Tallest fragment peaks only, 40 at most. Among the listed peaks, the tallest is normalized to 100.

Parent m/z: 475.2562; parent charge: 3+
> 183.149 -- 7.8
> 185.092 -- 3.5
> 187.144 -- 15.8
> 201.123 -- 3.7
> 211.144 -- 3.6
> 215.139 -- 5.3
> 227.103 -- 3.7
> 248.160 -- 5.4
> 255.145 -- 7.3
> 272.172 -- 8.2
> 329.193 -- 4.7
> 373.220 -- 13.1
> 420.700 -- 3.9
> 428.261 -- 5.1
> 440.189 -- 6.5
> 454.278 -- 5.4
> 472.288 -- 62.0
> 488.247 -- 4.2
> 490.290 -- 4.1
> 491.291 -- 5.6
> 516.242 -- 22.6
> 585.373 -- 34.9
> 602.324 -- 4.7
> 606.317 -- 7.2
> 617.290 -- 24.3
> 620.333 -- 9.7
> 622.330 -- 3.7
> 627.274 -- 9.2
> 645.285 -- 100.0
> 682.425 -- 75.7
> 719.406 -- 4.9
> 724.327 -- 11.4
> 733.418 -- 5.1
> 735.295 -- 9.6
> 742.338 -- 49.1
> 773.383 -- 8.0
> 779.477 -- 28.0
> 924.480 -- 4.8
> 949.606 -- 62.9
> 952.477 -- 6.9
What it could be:
1. TREEEPPIVTPR (99%)
PTMs: none
Elemental formula: C61H102N18O21
Monoisotopic mass: 1422.7467 Da
Protein match: Antiviral helicase SKI2 (SKI2, P35207)
Protein positions: 1159-1170
Protein's organism: Saccharomyces cerevisiae
Fragment assignments: internal PI-CO = 183.149, internal VT = 201.123, internal PI = 211.144, internal EP = 227.103, y2-NH3 = 255.145, y2 = 272.172, y3 = 373.220, y4-H2O = 454.278, y4 = 472.288, a4 = 488.247, b4 = 516.242, y5 = 585.373, a5 = 617.290, b5-H2O = 627.274, b5 = 645.285, y6 = 682.425, b6-H2O = 724.327, b6 = 742.338, y7 = 779.477, a8 = 924.480, b8 = 952.477

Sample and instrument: Sample organism: Saccharomyces cerevisiae. Sample conditions: material: affinity pull-down eluate. The protease used was trypsin. Spectra were acquired on Orbitrap Fusion Lumos. Processing: isotope clusters collapsed and converted to charge 1; other peaks left as measured.